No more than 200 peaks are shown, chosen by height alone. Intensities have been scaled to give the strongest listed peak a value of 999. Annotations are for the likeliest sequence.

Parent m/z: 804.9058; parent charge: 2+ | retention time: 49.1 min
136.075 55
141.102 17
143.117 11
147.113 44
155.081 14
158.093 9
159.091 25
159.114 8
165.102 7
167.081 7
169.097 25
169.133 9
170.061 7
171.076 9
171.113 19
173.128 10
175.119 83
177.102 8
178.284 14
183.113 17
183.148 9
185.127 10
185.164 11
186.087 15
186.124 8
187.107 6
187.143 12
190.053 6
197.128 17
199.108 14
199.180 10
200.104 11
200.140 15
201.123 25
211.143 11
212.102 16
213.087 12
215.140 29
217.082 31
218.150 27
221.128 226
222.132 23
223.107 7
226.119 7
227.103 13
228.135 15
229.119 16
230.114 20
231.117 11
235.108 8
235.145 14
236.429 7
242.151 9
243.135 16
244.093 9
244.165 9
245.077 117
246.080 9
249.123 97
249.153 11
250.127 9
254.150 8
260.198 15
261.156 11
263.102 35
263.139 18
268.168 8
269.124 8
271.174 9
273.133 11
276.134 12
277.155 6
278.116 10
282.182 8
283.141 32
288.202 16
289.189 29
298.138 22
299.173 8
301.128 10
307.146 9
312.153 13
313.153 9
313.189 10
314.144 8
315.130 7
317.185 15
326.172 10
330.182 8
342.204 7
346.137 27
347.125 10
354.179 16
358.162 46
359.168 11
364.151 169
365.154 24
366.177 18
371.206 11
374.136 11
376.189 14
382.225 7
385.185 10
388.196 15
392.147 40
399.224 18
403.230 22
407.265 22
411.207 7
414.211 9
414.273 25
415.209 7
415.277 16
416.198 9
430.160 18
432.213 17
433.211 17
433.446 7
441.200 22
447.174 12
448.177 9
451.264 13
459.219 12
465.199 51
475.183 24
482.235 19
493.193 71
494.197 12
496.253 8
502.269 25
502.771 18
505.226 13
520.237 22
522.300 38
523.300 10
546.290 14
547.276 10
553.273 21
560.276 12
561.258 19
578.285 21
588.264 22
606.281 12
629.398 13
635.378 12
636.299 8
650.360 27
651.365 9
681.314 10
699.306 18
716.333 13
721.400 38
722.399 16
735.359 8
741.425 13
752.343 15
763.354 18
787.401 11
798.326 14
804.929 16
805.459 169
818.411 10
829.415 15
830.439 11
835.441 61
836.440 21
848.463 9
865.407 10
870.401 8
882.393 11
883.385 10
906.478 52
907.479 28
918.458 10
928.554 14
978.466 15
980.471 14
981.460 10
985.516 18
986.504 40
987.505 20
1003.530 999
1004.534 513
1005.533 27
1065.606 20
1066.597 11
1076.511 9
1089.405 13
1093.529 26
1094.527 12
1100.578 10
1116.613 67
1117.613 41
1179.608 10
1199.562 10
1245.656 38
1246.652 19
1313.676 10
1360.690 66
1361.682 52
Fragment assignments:
  136.075 Y immonium
  141.102 internal PA-CO
  158.093 y1-NH3
  169.097 internal PA
  175.119 y1
  183.148 internal LP-CO
  186.087 internal AN
  200.104 internal AQ
  211.143 internal LP
  215.140 internal EL-CO
  217.082 internal DE-CO
  221.128 a2
  222.132 a2 13C
  235.108 internal AY
  243.135 internal EL
  245.077 internal DE
  246.080 internal DE 13C
  249.123 b2
  250.127 b2 13C
  263.102 internal FD
  271.174 y2-NH3
  277.155 internal YI
  282.182 internal LPA
  283.141 internal PAN
  288.202 y2
  314.144 internal NAQ
  346.137 b3-H2O
  354.179 internal PANA
  358.162 internal DEL
  359.168 internal DEL 13C
  364.151 b3
  365.154 b3 13C
  374.136 internal FDE-H2O
  385.185 internal ANAQ
  392.147 internal FDE
  451.264 y3
  465.199 a4
  475.183 b4-H2O
  482.235 internal PANAQ
  493.193 b4
  494.197 b4 13C
  502.269 y9^2+
  502.771 y9^2+ 13C
  505.226 internal FDEL
  522.300 y4
  523.300 y4 13C
  553.273 internal PANAQA
  578.285 a5
  588.264 b5-H2O
  606.281 b5
  650.360 y5
  651.365 y5 13C
  721.400 y6
  722.399 y6 13C
  818.411 y7-NH3
  835.441 y7
  836.440 y7 13C
  870.401 b8-H2O
  906.478 y8
  907.479 y8 13C
  986.504 y9-NH3
  987.505 y9-NH3 13C
  1003.530 y9
  1004.534 y9 13C
  1005.533 y9 13C2
  1116.613 y10
  1117.613 y10 13C
  1245.656 y11
  1246.652 y11 13C
  1360.690 y12
  1361.682 y12 13C
Peptide: TFDELPANAQAYIR
Confidence: 0.99
PTMs: none | Molecular formula: C72H109N19O23 | Theoretical neutral mass: 1607.7944 Da | Precursor error: +1.7 ppm | Bond coverage: 12 of 13 | Neutral mass: 1607.797 Da | Order taken from the database: T1-F2

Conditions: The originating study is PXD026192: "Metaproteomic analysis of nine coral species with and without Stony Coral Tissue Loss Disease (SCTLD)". Sample conditions: organism: Dichocoenia stokesii; material: coral nubbin (tissue with skeleton). Digestion of the proteins employed trypsin. Instrument of acquisition: Orbitrap Fusion Lumos.